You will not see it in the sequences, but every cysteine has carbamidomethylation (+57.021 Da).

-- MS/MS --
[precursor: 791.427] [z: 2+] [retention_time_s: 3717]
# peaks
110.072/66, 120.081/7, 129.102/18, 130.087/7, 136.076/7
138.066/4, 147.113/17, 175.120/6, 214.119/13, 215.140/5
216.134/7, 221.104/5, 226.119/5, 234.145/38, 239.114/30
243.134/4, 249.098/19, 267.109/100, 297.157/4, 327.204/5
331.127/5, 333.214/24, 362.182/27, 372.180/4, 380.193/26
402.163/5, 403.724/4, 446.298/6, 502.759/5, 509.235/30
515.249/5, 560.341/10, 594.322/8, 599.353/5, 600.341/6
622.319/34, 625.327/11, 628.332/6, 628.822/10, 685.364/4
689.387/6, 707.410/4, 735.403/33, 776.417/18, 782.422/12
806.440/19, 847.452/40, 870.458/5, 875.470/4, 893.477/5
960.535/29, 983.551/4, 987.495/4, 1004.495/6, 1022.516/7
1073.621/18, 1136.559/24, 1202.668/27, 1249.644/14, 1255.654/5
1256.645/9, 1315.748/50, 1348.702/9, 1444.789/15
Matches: {"HEIELIASENIVSK": "99%"}
Formula: C69H116N18O24 | Theoretical neutral mass: 1580.8410 Da | Bonds covered: 13 of 13 | Precursor neutral mass: 1580.839 Da | Order taken from the database: none
Fragment annotation:
267.109 → b2
110.072 → Imm-H
1315.748 → y12
847.452 → y8
234.145 → y2
622.319 → b5
735.403 → b6
239.114 → a2
509.235 → b4
960.535 → y9
362.182 → b3-H2O
1202.668 → y11
380.193 → b3
1136.559 → b10
333.214 → y3
249.098 → b2-H2O
806.440 → b7
776.417 → y7
1073.621 → y10
129.102 → y1-H2O
147.113 → y1
1444.789 → y13
1249.644 → b11
782.422 → precursor-H2O++
625.327 → b11++
560.341 → y5
1348.702 → b12
594.322 → a5
216.134 → y2-H2O
130.087 → y1-NH3
1022.516 → b9
446.298 → y4
689.387 → y6
331.127 → SEN internal
215.140 → EI-CO internal
893.477 → b8
327.204 → NIV internal
502.759 → b9-H2O++
402.163 → ASEN internal
243.134 → EI internal
875.470 → b8-H2O
403.724 → b7++
707.410 → a6

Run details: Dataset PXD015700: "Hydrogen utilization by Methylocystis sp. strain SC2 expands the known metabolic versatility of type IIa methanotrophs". The sample comes from Methylocystis hydrogenophila. Conditions of this sample: strain: SC2; material: cells. Enzyme used for proteolysis: trypsin. The instrument was Q Exactive.